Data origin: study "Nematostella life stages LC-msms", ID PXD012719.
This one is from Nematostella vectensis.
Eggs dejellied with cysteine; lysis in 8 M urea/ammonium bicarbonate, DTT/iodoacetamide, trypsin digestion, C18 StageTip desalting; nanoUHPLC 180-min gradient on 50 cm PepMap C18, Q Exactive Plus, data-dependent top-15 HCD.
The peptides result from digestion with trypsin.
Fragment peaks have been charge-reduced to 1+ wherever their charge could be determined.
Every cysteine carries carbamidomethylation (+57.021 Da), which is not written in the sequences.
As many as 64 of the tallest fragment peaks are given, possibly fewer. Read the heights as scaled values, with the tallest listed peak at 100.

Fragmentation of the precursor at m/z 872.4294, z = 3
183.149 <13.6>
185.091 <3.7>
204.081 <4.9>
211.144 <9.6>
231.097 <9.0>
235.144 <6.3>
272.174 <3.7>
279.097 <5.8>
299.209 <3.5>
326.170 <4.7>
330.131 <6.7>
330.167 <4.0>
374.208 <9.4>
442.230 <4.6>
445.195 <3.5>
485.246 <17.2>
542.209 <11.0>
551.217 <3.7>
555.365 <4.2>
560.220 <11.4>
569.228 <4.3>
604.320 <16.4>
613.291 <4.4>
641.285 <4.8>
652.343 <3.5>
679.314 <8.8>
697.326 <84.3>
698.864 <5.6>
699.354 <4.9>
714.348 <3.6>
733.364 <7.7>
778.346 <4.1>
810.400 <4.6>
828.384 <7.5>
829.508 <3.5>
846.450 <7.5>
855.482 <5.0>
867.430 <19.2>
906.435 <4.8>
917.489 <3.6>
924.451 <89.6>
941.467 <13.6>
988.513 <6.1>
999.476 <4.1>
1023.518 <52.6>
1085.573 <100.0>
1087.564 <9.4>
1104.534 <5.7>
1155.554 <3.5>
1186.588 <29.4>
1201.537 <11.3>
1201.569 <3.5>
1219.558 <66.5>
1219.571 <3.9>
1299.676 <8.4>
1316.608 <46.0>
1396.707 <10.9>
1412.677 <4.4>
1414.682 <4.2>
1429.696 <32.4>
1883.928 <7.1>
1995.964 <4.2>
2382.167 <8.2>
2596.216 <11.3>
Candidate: SPGSLGNTNLYDPLYVGGIPDGGSHK
Estimated probability: 95%
Mods: none
Mass error: +0.0 ppm
Share of listed intensity explained: 67%
Backbone bonds with an ion: 16 of 25
Species: Nematostella vectensis
Order not fixed by the main ion series: S1-P2, G3-L5, G6-N7, P20-D21, G22-K26
Peak labels:
485.246,y5+
697.326,y7+
810.400,y8+
867.430,y9+
924.451,y10+
1023.518,y11+
1186.588,y12+
1299.676,y13+
1396.707,y14+
698.864,y14++
185.091,b2+
442.230,b5+
613.291,b7+
714.348,b8+
828.384,b9+
941.467,b10+
1104.534,b11+
1219.558,b12+
1316.608,b13+
1429.696,b14+
679.314,y7-H2O+
906.435,y10-H2O+
1883.928,y18-H2O+
1201.537,b12-H2O+
1412.677,b14-NH3+
183.149,int. PL-CO
211.144,int. PL
279.097,int. YD
326.170,int. DPL
374.208,int. PLY
551.217,int. PDGGSH